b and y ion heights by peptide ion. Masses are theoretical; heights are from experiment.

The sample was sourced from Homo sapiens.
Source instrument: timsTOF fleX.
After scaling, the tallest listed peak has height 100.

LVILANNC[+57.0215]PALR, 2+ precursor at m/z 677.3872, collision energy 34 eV
844.409 7 (y7);
898.482 5 (b8);
915.447 11 (y8);
995.534 2 (b9);
1028.531 100 (y9);
1066.571 8 (b10);
1141.615 7 (y10);
1179.655 5 (b11);
1240.683 6 (y11)

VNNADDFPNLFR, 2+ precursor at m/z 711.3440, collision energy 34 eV
646.367 10 (y5);
793.436 8 (y6);
908.462 8 (y7);
987.417 10 (b9);
1023.489 100 (y8);
1094.526 19 (y9);
1100.501 9 (b10);
1208.569 4 (y10)

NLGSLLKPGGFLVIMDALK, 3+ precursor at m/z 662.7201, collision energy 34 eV
789.454 19 (y7);
851.502 17 (y16^2);
880.525 19 (b9);
902.538 88 (y8);
936.555 76 (y18^2);
937.547 80 (b10);
1049.606 85 (y9);
1084.615 78 (b11);
1106.628 47 (y10);
1163.649 68 (y11);
1197.699 42 (b12);
1260.702 100 (y12)

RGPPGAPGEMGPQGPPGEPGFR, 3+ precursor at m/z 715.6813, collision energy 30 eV
856.431 13 (y8);
912.428 100 (b20^2);
950.451 75 (b10);
985.963 33 (b21^2);
1007.473 40 (b11)

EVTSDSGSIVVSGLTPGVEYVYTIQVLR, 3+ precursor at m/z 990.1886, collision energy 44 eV
819.448 69 (y14^2);
892.525 77 (y7);
948.017 100 (y17^2);
975.463 19 (b10);
991.594 40 (y8);
1074.531 54 (b11);
1161.563 50 (b12);
1218.585 47 (b13)